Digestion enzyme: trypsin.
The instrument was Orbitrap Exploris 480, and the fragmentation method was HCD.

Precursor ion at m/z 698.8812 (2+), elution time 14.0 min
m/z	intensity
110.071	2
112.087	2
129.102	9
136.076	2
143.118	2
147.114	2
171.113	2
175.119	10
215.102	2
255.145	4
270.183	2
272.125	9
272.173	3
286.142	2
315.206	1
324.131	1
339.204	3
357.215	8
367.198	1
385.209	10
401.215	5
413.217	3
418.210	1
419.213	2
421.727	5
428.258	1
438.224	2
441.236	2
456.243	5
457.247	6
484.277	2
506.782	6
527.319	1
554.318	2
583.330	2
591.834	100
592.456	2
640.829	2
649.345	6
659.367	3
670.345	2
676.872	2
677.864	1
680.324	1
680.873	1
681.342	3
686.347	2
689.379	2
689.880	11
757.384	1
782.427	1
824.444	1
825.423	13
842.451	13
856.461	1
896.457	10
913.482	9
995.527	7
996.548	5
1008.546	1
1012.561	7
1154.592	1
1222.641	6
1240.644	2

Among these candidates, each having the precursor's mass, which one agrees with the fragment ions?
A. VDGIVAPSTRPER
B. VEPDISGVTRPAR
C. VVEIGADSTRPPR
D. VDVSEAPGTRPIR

Answer: A
Matching b and y ions: 16 for A, 3 for B, 4 for C and 6 for D.

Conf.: very strong
Ions assigned:
- Imm-R-NH3, 112.087
- int(GI-CO), 143.118
- int(GI), 171.113
- y(1), 175.119
- b(2), 215.102
- int(GIV), 270.183
- b(3), 272.125
- int(DGI), 286.142
- a(4), 357.215
- b(4)-H2O, 367.198
- b(4), 385.209
- y(3), 401.215
- y(7)-NH3++, 413.217
- y(7)++, 421.727
- y(8)++, 457.247
- b(5), 484.277
- y(9)++, 506.782
- y(10)-H2O++, 554.318
- y(11)++, 591.834
- y(12)-NH3++, 640.829
- y(12)++, 649.345
- precursor-H2O++, 689.880
- y(7)-H2O, 824.444
- y(7)-NH3, 825.423
- y(7), 842.451
- y(8)-NH3, 896.457
- y(8), 913.482
- y(9)-NH3, 995.527
- b(10), 996.548
- y(9), 1012.561
- b(12), 1222.641